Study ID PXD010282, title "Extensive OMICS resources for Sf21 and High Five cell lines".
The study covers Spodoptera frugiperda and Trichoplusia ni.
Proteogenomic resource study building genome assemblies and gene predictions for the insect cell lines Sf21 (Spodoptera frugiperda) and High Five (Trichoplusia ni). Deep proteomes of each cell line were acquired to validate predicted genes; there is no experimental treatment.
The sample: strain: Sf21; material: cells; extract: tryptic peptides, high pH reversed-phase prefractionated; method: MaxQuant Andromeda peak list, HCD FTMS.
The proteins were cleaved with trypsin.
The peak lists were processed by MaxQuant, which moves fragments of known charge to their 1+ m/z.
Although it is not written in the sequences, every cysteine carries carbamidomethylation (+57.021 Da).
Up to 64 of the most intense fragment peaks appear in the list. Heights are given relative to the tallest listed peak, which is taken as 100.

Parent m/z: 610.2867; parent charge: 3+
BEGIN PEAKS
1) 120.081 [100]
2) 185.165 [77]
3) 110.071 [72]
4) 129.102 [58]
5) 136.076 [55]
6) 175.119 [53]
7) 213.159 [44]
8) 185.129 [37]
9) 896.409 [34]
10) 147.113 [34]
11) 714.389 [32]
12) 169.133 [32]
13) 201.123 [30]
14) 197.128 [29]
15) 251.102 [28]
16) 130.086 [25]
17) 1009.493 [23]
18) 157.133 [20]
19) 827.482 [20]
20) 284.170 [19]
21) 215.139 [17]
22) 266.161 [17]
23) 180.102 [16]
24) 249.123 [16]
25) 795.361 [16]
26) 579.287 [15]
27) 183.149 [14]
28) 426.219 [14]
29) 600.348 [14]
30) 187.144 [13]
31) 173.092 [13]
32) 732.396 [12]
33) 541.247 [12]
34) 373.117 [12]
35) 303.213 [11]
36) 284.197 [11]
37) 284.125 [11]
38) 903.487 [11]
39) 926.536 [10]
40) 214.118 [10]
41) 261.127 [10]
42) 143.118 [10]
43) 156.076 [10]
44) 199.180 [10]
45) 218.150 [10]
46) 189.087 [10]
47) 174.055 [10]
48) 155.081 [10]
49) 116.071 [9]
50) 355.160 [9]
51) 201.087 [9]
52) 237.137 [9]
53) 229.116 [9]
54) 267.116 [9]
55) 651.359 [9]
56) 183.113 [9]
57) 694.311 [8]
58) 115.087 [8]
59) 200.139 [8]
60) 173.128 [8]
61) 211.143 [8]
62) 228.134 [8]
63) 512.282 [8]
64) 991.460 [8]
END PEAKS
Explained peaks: 147.11 [y1], 284.17 [y2], 512.28 [y4], 129.10 [y1-H2O], 130.09 [y1-NH3], 266.16 [y2-H2O], 373.12 [b3-H2O], 110.07 [H immonium]
Plausible peptides:
1. ENM(ox)PVIEEMEVEVHK [uncertain]
2. ENMPVIEEM(ox)EVEVHK [outside chance]
Too few site-determining ions to place the modification firmly.